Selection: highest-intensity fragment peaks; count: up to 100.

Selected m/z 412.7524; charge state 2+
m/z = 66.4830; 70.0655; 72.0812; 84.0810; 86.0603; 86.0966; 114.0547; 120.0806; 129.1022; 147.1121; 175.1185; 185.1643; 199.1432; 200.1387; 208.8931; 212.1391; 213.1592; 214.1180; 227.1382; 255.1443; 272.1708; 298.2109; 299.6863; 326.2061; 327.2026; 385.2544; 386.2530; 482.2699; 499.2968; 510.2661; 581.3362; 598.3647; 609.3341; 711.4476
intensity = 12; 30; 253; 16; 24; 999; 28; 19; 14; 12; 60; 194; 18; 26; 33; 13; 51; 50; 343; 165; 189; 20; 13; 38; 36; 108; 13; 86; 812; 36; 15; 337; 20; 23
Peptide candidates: {"[Acetyl]-ALVNIPR": "near certain"}
PTMs: acetylation on the N-terminus; Elemental formula: C37H65N11O10; Error: -1.6 ppm; Bonds covered: 6 of 6; Protein's organism: Toxoplasma gondii; Stretches of unproven order: none
Marked peaks: y(1) at 175.1185 | y(2) at 272.1708 | y(3) at 385.2544 | y(4) at 499.2968 | y(5) at 598.3647 | y(5)++ at 299.6863 | y(6) at 711.4476 | b(1) at 114.0547 | b(2) at 227.1382 | b(3) at 326.2061 | y(2)-NH3 at 255.1443 | y(4)-NH3 at 482.2699 | y(5)-NH3 at 581.3362 | a(1) at 86.0603 | a(2) at 199.1432 | a(3) at 298.2109 | internal-LV-CO at 185.1643 | internal-LV at 213.1592 | internal-VN at 214.1180 | internal-LVN at 327.2026 | immonium P at 70.0655 | immonium V at 72.0812 | immonium L/I at 86.0966

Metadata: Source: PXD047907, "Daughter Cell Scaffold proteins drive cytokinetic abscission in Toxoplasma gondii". This one is from Toxoplasma gondii GT1. The sample: material: tachyzoites. Enzyme used for proteolysis: trypsin. The spectra were recorded on Q Exactive.